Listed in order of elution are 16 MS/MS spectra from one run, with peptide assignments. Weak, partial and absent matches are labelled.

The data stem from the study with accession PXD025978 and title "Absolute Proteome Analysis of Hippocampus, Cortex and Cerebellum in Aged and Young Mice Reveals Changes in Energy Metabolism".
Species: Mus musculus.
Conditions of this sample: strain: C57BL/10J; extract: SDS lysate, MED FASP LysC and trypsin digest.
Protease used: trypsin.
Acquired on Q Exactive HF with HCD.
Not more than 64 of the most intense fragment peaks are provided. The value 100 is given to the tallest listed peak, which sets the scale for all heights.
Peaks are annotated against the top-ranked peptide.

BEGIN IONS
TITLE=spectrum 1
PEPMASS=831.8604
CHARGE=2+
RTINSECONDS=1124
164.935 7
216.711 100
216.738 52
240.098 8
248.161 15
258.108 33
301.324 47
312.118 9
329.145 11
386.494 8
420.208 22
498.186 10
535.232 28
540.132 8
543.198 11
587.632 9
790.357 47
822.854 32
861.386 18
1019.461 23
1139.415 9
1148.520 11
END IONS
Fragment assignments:
b2-H2O 240.098
y2 248.161
b2 258.108
b3-NH3 312.118
b3 329.145
y4 420.208
b5-NH3 498.186
y5 535.232
y8 790.357
p-H2O^2 822.854
y9 861.386
y11 1019.461
Sequence: QEAGEEGTAPSAN[+0.9840]GDTK
Confidence: 99%
Modified residues: deamidation on N13; Monoisotopic mass: 1661.7017 Da; Intensity explained: 49%; Neutral mass: 1661.706 Da; Order not fixed by the main ion series: Q1-E2, G4-E6, G7-T8, P10-A12, G14-D15, T16-K17

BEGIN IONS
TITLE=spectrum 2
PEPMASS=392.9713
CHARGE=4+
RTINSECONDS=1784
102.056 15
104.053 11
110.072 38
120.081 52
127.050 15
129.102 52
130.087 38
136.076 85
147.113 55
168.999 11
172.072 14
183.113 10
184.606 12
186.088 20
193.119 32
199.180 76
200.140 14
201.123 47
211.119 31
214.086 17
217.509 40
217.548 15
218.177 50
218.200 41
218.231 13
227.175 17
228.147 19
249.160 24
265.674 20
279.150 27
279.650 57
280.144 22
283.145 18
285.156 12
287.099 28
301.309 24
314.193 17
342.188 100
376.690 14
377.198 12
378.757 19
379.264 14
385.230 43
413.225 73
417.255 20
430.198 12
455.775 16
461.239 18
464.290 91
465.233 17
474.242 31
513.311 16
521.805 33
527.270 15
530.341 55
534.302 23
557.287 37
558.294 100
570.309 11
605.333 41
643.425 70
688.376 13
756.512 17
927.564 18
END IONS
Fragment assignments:
y1-H2O 129.102
y1-NH3 130.087
y1 147.113
b2-NH3 211.119
b2 228.147
y4^2 265.674
int GNL 285.156
int NN[+0.9840]G 287.099
a3 314.193
b3 342.188
y6^2 378.757
a4 385.230
b4 413.225
y3 417.255
y8-NH3^2 455.775
y8^2 464.290
y4-NH3 513.311
y9^2 521.805
b5 527.270
y4 530.341
y10-NH3^2 570.309
y5 643.425
y6 756.512
y8 927.564
Sequence: ARNANN[+0.9840]GNLLLRNK
Confidence: 90%
Modified residues: deamidation on N6; Monoisotopic mass: 1567.8543 Da; Intensity explained: 43%; Neutral mass: 1567.856 Da; Order not fixed by the main ion series: A1-R2, G7-N8, R12-N13

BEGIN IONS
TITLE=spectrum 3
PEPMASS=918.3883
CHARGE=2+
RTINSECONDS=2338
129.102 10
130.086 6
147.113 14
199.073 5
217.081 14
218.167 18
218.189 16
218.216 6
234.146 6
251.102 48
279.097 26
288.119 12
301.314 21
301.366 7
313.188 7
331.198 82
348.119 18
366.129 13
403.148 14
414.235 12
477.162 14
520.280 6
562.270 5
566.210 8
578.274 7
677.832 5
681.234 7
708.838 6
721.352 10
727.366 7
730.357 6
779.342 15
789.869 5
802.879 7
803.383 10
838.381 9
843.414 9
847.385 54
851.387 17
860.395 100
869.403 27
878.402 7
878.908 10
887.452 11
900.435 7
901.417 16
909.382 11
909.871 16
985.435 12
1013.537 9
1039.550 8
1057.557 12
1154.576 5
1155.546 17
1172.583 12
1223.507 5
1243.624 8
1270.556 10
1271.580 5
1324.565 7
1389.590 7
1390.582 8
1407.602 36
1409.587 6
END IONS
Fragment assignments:
y1-H2O 129.102
y1-NH3 130.086
y1 147.113
int SE-H2O 199.073
int SE 217.081
y2 234.146
a2 251.102
b2 279.097
int SEA 288.119
y3-H2O 313.188
y3 331.198
b3-H2O 348.119
b3 366.129
int SEAD 403.148
y4-H3PO4 414.235
b4-H2O 477.162
b5 566.210
y10^2 578.274
b6 681.234
y14-H3PO4^2 730.357
y14^2 779.342
p-H3PO4^2 869.403
y8-H3PO4 887.452
p-H2O^2 909.382
p-NH3^2 909.871
y8 985.435
y10-H3PO4 1057.557
y10 1155.546
y11-H3PO4 1172.583
b11 1223.507
y12-H3PO4 1243.624
y11 1270.556
b12 1324.565
b13-H3PO4 1407.602
Sequence: DYSEADGLSERTT[+79.9663]PSK
Confidence: 98%
Modified residues: phosphorylation on T13; Monoisotopic mass: 1834.7622 Da; Intensity explained: 56%; Neutral mass: 1834.762 Da; Order not fixed by the main ion series: D1-Y2, E4-A5, G7-L8, S9-R11

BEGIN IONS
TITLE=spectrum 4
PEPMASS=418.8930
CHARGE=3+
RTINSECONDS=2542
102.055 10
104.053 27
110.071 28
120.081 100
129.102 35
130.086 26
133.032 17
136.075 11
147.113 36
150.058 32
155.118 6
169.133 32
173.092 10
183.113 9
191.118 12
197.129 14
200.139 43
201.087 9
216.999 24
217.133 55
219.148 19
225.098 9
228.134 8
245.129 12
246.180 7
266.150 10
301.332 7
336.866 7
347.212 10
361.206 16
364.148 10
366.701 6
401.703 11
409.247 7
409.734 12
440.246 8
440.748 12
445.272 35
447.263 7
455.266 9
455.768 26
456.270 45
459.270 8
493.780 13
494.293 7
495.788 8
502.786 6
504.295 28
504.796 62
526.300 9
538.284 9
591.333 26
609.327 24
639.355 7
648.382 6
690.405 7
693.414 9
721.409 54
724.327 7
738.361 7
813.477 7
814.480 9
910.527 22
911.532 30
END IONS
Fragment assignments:
immonium M 104.053
immonium H 110.071
y1 150.058
a2 200.139
b2 228.134
b6^2 361.206
b7^2 409.734
b8^2 459.270
b9-H2O^2 493.780
b9^2 502.786
a6 693.414
b6 721.409
Sequence: NLSRIHPVSTM
Confidence: 99%
Modified residues: none; Monoisotopic mass: 1253.6550 Da; Intensity explained: 21%; Neutral mass: 1253.657 Da; Peptide ends: one end was not made by the enzyme; Order not fixed by the main ion series: N1-L2, S3-H6

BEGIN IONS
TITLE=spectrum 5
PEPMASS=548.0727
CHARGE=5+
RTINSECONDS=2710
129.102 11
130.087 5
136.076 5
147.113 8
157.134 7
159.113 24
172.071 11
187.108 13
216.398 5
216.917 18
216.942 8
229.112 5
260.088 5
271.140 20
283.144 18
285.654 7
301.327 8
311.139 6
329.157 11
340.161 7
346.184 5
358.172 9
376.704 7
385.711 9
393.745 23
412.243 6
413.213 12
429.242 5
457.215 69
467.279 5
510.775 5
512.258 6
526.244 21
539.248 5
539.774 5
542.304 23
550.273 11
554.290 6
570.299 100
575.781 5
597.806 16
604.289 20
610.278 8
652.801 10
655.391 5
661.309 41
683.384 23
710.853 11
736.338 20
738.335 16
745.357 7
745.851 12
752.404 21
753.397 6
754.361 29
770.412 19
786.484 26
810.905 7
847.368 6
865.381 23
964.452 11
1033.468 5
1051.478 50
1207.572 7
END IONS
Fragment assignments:
y1-H2O 129.102
y1-NH3 130.087
y1 147.113
y10^2 510.775
b8^2 512.258
y11^2 554.290
y12^2 597.806
Sequence: IHDLREQMMNSSVSSGSGSLRTSQK with an M+1 precursor
Confidence: 55%
Neutral mass: 2735.327 Da (M+1 peak)

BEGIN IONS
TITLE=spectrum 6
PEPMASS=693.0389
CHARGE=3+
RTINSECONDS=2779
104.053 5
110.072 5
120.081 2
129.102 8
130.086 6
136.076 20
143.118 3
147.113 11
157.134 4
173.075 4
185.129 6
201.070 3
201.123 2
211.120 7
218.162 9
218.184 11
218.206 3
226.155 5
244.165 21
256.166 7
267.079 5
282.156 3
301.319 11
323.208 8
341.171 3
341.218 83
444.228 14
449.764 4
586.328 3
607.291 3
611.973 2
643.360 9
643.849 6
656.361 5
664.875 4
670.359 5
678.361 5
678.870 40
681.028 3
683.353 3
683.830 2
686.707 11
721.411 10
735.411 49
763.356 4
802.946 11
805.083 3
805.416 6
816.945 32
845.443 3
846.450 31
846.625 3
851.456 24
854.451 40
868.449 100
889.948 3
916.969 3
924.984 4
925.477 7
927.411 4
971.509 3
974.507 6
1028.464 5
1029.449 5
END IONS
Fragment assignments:
y1-H2O 129.102
y1-NH3 130.086
immonium Y 136.076
y1 147.113
int AL-CO 157.134
int CP-CO 173.075
int AL 185.129
int CP 201.070
b2-NH3 211.120
y2-H2O 226.155
y2 244.165
int AAL 256.166
int YC 267.079
b3-NH3 282.156
y3-H2O 323.208
y3 341.218
y4 444.228
b9^2 449.764
b12^2 586.328
y5 607.291
b14-NH3^2 670.359
b14^2 678.870
p-H2O^3 686.707
b15^2 735.411
b16^2 816.945
y16-NH3^2 845.443
b17^2 868.449
b18^2 916.969
y18^2 924.984
Sequence: ARAALTSARTTANAIYCPPK with an M+1 precursor
Confidence: 99%
Modified residues: none; Monoisotopic mass: 2075.0946 Da; Intensity explained: 65%; Neutral mass: 2076.095 Da (M+1 peak); Order not fixed by the main ion series: A1-R2, A3-R9, T10-A12, N13-A14

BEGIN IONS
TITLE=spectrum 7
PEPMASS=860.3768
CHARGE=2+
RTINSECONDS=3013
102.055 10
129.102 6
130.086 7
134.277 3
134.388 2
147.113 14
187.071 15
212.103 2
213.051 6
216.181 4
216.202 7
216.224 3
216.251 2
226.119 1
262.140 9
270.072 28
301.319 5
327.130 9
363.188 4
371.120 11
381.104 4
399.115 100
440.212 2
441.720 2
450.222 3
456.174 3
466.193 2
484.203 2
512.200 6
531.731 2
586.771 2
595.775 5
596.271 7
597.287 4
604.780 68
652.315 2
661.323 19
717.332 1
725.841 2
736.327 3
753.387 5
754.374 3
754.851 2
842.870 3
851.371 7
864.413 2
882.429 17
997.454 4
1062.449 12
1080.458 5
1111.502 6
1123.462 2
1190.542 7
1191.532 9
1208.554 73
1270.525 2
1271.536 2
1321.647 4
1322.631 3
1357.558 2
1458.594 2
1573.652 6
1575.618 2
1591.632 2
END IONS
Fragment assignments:
immonium E 102.055
y1-H2O 129.102
y1-NH3 130.086
y1 147.113
int GE 187.071
int PN 212.103
b2 213.051
y2 262.140
b3 270.072
int PND 327.130
y3 363.188
a4 371.120
b4-H2O 381.104
b4 399.115
int LPND 440.212
y7^2 441.720
y4 450.222
int PNDE 456.174
a5 484.203
b5 512.200
y10-H2O^2 595.775
y10-NH3^2 596.271
y5 597.287
y10^2 604.780
y11-H2O^2 652.315
y11^2 661.323
y12-NH3^2 717.332
y12^2 725.841
y6 753.387
p-H2O^2 851.371
y7-H2O 864.413
y7 882.429
y8 997.454
y9 1111.502
b10 1123.462
y10-H2O 1190.542
y10-NH3 1191.532
y10 1208.554
b11 1270.525
b11 isotope 1271.536
y11 1321.647
b12 1357.558
b13 1458.594
b14 1573.652
Sequence: DN[-17.0265]GELPNDERFSTDK
Confidence: 75%
Neutral mass: 1718.739 Da

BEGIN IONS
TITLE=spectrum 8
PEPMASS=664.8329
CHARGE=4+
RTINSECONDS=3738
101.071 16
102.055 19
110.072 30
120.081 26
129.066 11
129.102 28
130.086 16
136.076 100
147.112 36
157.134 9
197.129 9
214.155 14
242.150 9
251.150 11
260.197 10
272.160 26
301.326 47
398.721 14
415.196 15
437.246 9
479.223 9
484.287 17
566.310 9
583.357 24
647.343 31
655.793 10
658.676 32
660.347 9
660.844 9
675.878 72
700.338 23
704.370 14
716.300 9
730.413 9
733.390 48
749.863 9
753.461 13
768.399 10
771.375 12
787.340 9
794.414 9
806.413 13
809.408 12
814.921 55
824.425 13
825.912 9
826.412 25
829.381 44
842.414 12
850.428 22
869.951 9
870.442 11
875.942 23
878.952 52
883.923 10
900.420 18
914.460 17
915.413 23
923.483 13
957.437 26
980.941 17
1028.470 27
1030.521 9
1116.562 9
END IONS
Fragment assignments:
int AG-CO 101.071
immonium E 102.055
immonium H 110.072
immonium F 120.081
int AG 129.066
y1-H2O 129.102
y1-NH3 130.086
immonium Y 136.076
y1 147.112
int HL 251.150
y2 260.197
b7^2 415.196
b9^2 479.223
y4 484.287
y5 583.357
y13^2 675.878
b6 700.338
y14^2 733.390
y7 753.461
y15-NH3^2 806.413
y15^2 814.921
b7 829.381
y17-H2O^2 869.951
y17-NH3^2 870.442
y17^2 878.952
b8 900.420
y18^2 914.460
b9 957.437
b19^2 980.941
b10 1028.470
Sequence: IFRD[-18.0106]GEEAGAYDGPRTADGIVSHLK
Confidence: 60%
Runners-up: IFRDGE[-18.0106]EAGAYDGPRTADGIVSHLK 25%
Neutral mass: 2655.302 Da

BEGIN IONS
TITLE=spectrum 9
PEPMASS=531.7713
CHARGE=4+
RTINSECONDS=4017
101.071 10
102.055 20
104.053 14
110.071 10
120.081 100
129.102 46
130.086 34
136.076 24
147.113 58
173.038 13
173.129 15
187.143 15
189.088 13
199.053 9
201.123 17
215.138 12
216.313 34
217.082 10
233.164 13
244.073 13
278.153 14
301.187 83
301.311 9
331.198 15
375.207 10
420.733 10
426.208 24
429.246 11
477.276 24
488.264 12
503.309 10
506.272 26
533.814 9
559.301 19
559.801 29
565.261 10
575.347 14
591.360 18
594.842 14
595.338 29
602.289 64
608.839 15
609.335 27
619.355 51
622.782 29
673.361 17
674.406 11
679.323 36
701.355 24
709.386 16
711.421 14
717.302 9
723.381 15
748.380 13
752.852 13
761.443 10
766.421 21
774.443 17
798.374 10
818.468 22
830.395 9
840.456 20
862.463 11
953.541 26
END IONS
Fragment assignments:
immonium Q 101.071
immonium E 102.055
immonium M 104.053
b2-NH3^2 120.081
y1-H2O 129.102
y1-NH3 130.086
immonium Y 136.076
y1 147.113
y2 278.153
b4-H2O 488.264
b4 506.272
y9^2 565.261
a5 591.360
b5 619.355
y10^2 622.782
y11^2 679.323
y12^2 752.852
b6 766.421
Sequence: RVYSLFLDESRSTQYMK with an M+1 precursor
Confidence: 90%
Modified residues: none; Monoisotopic mass: 2122.0517 Da; Intensity explained: 39%; Neutral mass: 2123.056 Da (M+1 peak); Order not fixed by the main ion series: R1-S4, E9-Y15

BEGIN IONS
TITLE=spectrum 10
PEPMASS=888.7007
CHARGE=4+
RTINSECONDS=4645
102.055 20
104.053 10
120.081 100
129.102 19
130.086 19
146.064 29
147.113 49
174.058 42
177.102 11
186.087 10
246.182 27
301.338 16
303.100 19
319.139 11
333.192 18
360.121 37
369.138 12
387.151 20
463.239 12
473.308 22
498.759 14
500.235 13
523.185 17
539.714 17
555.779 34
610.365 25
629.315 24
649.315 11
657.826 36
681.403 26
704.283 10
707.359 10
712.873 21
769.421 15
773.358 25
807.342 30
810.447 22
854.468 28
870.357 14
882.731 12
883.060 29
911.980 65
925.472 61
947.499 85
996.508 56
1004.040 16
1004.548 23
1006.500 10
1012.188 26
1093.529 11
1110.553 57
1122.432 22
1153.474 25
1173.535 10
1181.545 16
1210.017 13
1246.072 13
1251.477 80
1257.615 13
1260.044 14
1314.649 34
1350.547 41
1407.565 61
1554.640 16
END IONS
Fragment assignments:
immonium E 102.055
y1-H2O 129.102
y1-NH3 130.086
y1 147.113
int AGG 186.087
y2 333.192
b4-H2O 387.151
b5-H2O 500.235
y14^2 712.873
y15^2 769.421
b15^2 773.358
y17^2 854.468
y18^2 911.980
y19^2 947.499
y20^2 1004.040
y20^2 isotope 1004.548
y30^3 1012.188
Sequence: DTSTIGQERVDSANALAN[+0.9840]GLIAGGHAARATVAEWK
Confidence: 90%
Modified residues: deamidation on N18; Monoisotopic mass: 3550.7764 Da; Intensity explained: 28%; Neutral mass: 3550.774 Da; Order not fixed by the main ion series: D1-I5, G6-A15, G19-L20, A22-E33

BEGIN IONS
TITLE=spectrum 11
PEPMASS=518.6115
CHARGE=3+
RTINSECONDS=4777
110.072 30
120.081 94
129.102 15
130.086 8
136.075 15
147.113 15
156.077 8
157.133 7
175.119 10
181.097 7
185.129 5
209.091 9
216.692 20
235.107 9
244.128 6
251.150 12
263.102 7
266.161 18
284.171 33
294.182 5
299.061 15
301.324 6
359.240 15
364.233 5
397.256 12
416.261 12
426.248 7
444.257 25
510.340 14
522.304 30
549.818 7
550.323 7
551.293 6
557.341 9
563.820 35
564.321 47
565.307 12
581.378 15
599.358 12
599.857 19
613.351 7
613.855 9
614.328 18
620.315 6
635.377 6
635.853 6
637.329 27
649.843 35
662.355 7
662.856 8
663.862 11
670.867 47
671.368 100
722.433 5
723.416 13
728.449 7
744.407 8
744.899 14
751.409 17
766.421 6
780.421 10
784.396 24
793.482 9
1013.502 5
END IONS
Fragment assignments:
immonium F 120.081
immonium Y 136.075
y1 175.119
b2-H2O 209.091
y3 359.240
int SRSI 444.257
y4 522.304
b5-H2O 551.293
y10^2 614.328
y5 637.329
y11^2 663.862
b7-H2O 751.409
y6 784.396
b9-H2O 1013.502
Sequence: EPVSRSIFDYALR with an M+1 precursor
Confidence: 99%
Modified residues: none; Monoisotopic mass: 1551.8045 Da; Intensity explained: 29%; Neutral mass: 1552.813 Da (M+1 peak); Order not fixed by the main ion series: E1-P2, S4-I7, A11-L12

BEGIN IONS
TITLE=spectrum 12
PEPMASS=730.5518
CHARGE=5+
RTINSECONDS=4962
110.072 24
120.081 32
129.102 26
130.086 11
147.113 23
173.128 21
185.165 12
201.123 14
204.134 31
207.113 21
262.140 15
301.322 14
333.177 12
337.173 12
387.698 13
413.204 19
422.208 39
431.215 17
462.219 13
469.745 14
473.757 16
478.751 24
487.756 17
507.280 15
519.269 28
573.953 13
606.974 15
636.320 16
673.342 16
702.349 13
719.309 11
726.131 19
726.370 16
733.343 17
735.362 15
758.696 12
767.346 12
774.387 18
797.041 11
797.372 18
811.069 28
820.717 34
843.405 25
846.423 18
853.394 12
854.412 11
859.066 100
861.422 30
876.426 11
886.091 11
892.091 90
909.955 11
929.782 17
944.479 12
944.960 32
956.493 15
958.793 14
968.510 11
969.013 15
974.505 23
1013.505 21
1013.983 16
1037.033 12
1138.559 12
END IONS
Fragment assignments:
immonium H 110.072
immonium F 120.081
y1-H2O 129.102
y1-NH3 130.086
y1 147.113
int SL-CO 173.128
int SL 201.123
y2 204.134
a2 207.113
y3 333.177
b6^2 337.173
b7^2 387.698
b8-H2O^2 422.208
b8^2 431.215
y4 462.219
b9-H2O^2 478.751
b9^2 487.756
b4 519.269
b6 673.342
y19^3 758.696
b7 774.387
y20^3 797.041
y20^3 isotope 797.372
y21^3 820.717
b8-H2O 843.405
y22^3 859.066
b8 861.422
y15^2 876.426
y23^3 892.091
y24^3 929.782
y16^2 944.960
b9-H2O 956.493
y25^3 958.793
b9 974.505
y10 1138.559
Sequence: SFRQPGTSLVDADTFHHQVRDDIFSSLEEEGK with an M+1 precursor
Confidence: 98%
Modified residues: none; Monoisotopic mass: 3646.7288 Da; Intensity explained: 67%; Neutral mass: 3647.723 Da (M+1 peak); Order not fixed by the main ion series: S1-Q4, P5-G6, T14-H16, Q18-D22, I23-E28

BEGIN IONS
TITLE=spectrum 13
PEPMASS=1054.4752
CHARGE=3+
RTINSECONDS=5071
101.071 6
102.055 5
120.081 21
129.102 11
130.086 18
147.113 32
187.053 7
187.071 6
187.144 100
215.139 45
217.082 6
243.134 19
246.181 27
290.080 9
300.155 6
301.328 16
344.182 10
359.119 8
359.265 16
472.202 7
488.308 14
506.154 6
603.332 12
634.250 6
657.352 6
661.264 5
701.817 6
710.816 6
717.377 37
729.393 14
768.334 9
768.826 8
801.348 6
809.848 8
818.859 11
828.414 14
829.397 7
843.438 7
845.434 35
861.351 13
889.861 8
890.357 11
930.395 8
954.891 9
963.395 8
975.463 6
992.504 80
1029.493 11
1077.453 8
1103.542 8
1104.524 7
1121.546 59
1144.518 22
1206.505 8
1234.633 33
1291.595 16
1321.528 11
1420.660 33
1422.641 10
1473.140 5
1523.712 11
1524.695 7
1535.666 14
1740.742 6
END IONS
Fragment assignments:
immonium Q 101.071
immonium E 102.055
immonium F 120.081
y1-H2O 129.102
y1-NH3 130.086
y1 147.113
int EG 187.071
a2 187.144
b2 215.139
int DT 217.082
int IE 243.134
y2 246.181
int CGE 290.080
int IEG 300.155
b3 344.182
int NDE 359.119
y3 359.265
int NDEI 472.202
y4 488.308
y5 603.332
b14-H2O^2 701.817
b14^2 710.816
y6 717.377
b7 729.393
b15^2 768.334
b16-H2O^2 809.848
b16^2 818.859
y7-NH3 828.414
b9 843.438
y7 845.434
b17-H2O^2 861.351
b18-H2O^2 889.861
b18-NH3^2 890.357
b19-NH3^2 954.891
b19^2 963.395
y8 992.504
b11 1029.493
y9-H2O 1103.542
y9-NH3 1104.524
y9 1121.546
b12 1144.518
y10 1234.633
b13 1291.595
y27^2 1473.140
y13 1523.712
b15 1535.666
Sequence: TIEGTARGGGEDFEDTCGELEFQNDEIVK with an M+2 precursor
Confidence: 99%
Modified residues: none; Monoisotopic mass: 3158.3986 Da; Intensity explained: 84%; Neutral mass: 3160.404 Da (M+2 peak); Order not fixed by the main ion series: T1-I2, G4-R7, G10-E11, C17-E19

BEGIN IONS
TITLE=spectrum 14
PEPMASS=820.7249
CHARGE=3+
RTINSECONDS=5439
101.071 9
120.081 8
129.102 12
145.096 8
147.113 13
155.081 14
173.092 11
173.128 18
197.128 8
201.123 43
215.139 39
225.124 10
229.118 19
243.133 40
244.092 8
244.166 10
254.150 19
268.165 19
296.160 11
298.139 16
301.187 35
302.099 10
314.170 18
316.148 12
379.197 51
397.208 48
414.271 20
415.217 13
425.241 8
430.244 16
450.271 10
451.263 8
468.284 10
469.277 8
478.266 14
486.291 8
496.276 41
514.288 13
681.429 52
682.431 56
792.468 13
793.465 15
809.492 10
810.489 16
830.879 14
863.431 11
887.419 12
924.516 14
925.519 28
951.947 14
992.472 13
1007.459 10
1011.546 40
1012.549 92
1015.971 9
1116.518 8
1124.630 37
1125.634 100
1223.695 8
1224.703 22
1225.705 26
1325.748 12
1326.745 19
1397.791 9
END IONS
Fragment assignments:
immonium Q 101.071
immonium F 120.081
y1-H2O 129.102
y1 147.113
a2 201.123
b2 229.118
b3-H2O 298.139
b3 316.148
y3 430.244
y14^2 830.879
y15^2 887.419
y16^2 951.947
y17-NH3^2 1007.459
y17^2 1015.971
Sequence: DLSLQEISAEDMAFREGHPWK with an M+1 precursor
Confidence: 90%
Modified residues: none; Monoisotopic mass: 2458.1587 Da; Intensity explained: 15%; Neutral mass: 2459.153 Da (M+1 peak); Order not fixed by the main ion series: D1-L2, S8-H18, P19-W20

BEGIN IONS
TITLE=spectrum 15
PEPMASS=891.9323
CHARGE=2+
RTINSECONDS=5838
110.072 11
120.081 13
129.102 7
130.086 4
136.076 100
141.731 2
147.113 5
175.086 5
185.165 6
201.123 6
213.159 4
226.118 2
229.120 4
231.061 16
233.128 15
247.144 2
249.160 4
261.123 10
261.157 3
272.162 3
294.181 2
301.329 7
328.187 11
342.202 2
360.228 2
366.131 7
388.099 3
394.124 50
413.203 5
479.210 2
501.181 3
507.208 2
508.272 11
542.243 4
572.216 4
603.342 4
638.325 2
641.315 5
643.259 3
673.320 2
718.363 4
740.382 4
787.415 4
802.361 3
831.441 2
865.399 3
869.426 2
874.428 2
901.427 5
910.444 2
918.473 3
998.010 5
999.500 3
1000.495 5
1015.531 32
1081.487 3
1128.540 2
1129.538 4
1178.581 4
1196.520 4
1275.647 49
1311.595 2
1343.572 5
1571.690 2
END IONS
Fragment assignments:
y1-H2O 129.102
y1-NH3 130.086
immonium Y 136.076
y1 147.113
int SI 201.123
int ID 229.120
b2 231.061
int PY-CO 233.128
int PY 261.123
int EVV 328.187
a3 366.131
b3 394.124
int PSID 413.203
a4 479.210
b4 507.208
y9^2 508.272
int PSIDE 542.243
y5 603.342
y11^2 638.325
int PSIDEV 641.315
int PYPSID 673.320
y6 718.363
y7 831.441
y8 918.473
y9 1015.531
y10 1178.581
y11 1275.647
Sequence: DDYIPYPSIDEVVEK with an M+1 precursor
Confidence: 99%
Modified residues: none; Monoisotopic mass: 1780.8407 Da; Intensity explained: 72%; Neutral mass: 1781.850 Da (M+1 peak); Order not fixed by the main ion series: E11-E14

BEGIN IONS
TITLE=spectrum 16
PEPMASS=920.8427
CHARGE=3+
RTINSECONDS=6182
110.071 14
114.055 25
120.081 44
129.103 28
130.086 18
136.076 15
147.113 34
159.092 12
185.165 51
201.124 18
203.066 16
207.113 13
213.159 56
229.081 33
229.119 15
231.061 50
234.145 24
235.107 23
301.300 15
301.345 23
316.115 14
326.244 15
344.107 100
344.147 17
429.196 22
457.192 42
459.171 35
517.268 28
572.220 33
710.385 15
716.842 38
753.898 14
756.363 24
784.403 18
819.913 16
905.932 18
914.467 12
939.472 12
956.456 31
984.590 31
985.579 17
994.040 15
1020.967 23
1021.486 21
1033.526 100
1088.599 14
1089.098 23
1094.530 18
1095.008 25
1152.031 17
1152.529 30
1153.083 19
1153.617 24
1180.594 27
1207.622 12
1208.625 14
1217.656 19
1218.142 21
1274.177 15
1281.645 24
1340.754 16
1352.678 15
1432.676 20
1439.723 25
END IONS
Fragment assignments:
immonium H 110.071
y1-H2O 129.103
y1-NH3 130.086
y1 147.113
immonium W 159.092
a2 185.165
b2 213.159
y2 234.145
int EEG 316.115
b3 326.244
int LEEG 429.196
b13^2 710.385
b14^2 753.898
y8 984.590
y20^2 1088.599
y20^2 isotope 1089.098
y22-H2O^2 1208.625
y23^2 1274.177
y12 1340.754
Sequence: VLLEEGSAHRLVDSPATPIWQLISK with an M+1 precursor
Confidence: 90%
Modified residues: none; Monoisotopic mass: 2758.5018 Da; Intensity explained: 27%; Neutral mass: 2759.506 Da (M+1 peak); Order not fixed by the main ion series: V1-L2, G6-D13, P15-T17, P18-I23